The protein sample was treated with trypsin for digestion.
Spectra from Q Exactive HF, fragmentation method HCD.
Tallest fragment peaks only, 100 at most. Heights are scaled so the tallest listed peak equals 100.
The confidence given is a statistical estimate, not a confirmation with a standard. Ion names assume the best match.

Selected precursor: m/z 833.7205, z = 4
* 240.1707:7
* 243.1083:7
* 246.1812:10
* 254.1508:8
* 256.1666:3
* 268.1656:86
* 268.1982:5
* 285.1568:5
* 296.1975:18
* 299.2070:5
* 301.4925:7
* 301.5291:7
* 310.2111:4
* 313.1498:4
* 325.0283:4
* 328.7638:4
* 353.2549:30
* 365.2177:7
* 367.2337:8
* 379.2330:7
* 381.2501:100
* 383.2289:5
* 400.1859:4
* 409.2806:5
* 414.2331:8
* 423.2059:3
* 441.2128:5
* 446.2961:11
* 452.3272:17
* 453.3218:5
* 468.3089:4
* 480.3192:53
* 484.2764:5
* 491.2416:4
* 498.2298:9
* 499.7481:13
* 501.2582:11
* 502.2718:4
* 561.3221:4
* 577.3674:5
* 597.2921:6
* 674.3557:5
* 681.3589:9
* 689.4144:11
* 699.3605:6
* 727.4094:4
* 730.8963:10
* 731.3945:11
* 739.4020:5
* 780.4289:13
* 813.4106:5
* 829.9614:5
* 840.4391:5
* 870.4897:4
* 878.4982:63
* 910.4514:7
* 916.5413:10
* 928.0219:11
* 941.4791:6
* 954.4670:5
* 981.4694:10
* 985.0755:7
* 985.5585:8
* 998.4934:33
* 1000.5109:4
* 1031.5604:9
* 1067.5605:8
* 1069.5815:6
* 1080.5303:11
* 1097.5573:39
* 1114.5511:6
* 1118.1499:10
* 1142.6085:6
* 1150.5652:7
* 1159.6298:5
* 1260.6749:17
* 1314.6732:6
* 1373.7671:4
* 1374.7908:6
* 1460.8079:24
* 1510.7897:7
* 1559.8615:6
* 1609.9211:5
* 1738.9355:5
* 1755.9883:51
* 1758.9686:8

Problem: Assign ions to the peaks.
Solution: y2 (246.1812); y4 (446.2961); y5 (561.3221); y6 (689.4144); y8 (916.5413); y9 (1031.5604); y10 (1159.6298); y11 (1260.6749); y12 (1373.7671); y13 (1460.8079); y13^2 (730.8963); y14 (1559.8615); y14^2 (780.4289); y15^2 (829.9614); y16 (1755.9883); y16^2 (878.4982); y17^2 (928.0219); y21^2 (1118.1499); b3 (299.2070); b4 (414.2331); b5 (501.2582); b7 (699.3605); b8 (813.4106); b9 (941.4791); b10 (998.4934); b10^2 (499.7481); b11 (1097.5573); b15^2 (739.4020); y10-17 (1142.6085); y16-17 (1738.9355); b7-18 (681.3589); b10-17 (981.4694); b10-17^2 (491.2416); b11-17 (1080.5303); b14-17^2 (674.3557); int. NQ (243.1083); int. GVP (254.1508); int. VPA (268.1656); int. QGV (285.1568); int. VPV (296.1975); int. LVP (310.2111); int. PTN (313.1498); int. VPAV (367.2337); int. PAVL (381.2501); int. PVVS (383.2289); int. VLVP (409.2806); int. PAVLV (480.3192); int. PTNQG (498.2298); int. PAVLVP (577.3674); y13^2 13C (731.3945)

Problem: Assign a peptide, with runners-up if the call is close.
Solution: AKVDSPTNQGVPAVLVPVVSLTQDNIKDTVVK
ID confidence: almost certain, 99%

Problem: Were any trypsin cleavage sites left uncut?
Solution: 2; cleavage was missed after K2 and K27.

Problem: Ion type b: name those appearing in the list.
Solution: b3, b4, b5, b7, b8, b9, b10, b11 and b15.

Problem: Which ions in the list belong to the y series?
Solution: y2, y4, y5, y6, y8, y9, y10, y11, y12, y13, y14, y15, y16, y17 and y21.